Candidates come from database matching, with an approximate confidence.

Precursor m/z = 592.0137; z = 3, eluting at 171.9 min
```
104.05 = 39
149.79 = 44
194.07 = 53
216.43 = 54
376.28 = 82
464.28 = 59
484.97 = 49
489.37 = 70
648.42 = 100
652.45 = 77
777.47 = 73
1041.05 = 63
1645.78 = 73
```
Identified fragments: 376.28 [y(1)]; 489.37 [y(2)]; 652.45 [y(3)]; 464.28 [b(2)]; 648.42 [b(4)]; 777.47 [b(5)]; 104.05 [Imm-M]
Sequence: (tmt)-SFIAEMTIYIK(tmt) (99%)
Elemental formula: C78[13C]8H138N14[15N]2O21S
Precursor mass error: +2.3 ppm
Explained intensity: 60%
Bonds covered: 6 of 10
Source protein: ATP-dependent RNA helicase A (Dhx9, O70133)
Protein positions: 212-222
Protein's organism: Mus musculus
Order taken from the database: S1-F2, I3-A4, M6-I8

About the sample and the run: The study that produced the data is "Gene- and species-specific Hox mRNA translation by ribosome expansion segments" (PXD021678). Organism: Mus musculus. Sample details: strain: FVB; material: embryo lysate; time: embryonic day 11.5; extract: 4xS1m aptamer RNA pulldown, RNase A eluate. The protein sample was treated with trypsin for digestion. Peptides were fragmented with HCD and the spectra were recorded on LTQ Orbitrap Elite. Fragments were measured at unit resolution, so match them within 0.5 m/z.